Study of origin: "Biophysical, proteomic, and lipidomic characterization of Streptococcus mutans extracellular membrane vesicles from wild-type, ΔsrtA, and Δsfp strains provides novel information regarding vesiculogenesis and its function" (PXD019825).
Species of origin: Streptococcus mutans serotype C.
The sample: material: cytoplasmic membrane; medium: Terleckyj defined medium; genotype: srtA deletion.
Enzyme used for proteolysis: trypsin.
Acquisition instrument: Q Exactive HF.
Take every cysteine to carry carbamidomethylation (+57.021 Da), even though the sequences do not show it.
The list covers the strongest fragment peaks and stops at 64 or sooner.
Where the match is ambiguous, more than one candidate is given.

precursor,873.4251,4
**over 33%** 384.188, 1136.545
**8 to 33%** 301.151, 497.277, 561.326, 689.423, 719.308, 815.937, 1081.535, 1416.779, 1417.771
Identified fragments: 301.151 b3; 384.188 b4-H2O; 497.277 b5-H2O; 561.326 y5; 689.423 y6; 815.937 y15^2; 1136.545 y21-NH3^2; 1416.779 y13; 1417.771 y13 isotope
Possible sequences:
  SNVTISAEDDGIQAEDNTDVNSGDIQIKDSIVK 0.60
Precursor neutral mass: 3489.671 Da